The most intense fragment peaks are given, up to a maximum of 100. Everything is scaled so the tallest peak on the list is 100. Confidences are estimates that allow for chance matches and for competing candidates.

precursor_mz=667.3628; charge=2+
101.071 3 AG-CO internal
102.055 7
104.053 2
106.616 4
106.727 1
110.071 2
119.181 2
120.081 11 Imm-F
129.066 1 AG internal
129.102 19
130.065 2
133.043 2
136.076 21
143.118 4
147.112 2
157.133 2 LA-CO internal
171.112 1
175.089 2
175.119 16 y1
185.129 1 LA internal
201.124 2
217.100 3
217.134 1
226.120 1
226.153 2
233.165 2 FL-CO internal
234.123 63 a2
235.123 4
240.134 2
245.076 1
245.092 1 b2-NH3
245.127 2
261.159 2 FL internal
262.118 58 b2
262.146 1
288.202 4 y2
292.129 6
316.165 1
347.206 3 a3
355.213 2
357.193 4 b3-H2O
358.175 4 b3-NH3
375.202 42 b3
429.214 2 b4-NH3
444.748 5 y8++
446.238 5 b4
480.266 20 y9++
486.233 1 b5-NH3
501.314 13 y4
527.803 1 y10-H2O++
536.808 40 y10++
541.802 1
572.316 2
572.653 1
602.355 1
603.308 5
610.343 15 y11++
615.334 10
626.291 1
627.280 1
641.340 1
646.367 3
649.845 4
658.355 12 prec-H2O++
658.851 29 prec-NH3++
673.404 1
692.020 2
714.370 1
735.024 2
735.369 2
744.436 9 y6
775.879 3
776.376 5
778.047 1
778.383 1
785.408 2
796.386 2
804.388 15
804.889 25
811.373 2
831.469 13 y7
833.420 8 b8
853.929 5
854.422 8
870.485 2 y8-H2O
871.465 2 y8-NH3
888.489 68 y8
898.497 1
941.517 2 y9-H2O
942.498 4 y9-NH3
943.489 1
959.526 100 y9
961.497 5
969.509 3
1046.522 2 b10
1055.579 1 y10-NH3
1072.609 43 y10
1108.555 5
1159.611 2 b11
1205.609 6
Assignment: NFLAGSKDNVIR, probability 99%
Modified residues: none
Molecular formula: C58H96N18O18
Precursor error: -3.0 ppm
Share of listed intensity explained: 73%
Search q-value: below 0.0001
Measured neutral mass: 1332.711 Da
Stretches of unproven order: K7-D8, N9-V10

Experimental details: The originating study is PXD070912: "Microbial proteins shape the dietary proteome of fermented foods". Bead-beating lysis in 5% SDS, S-Trap digestion with trypsin, 1 µg peptides on 75 cm PepMap C18 nanoLC, 140 min gradient, Orbitrap Exploris 480 DDA top-15. Sample details: material: tempeh; extract: SDS lysate, S-Trap tryptic peptides. Protein digestion was performed with trypsin. Peptides were fragmented with HCD and the spectra were recorded on Orbitrap Exploris 480.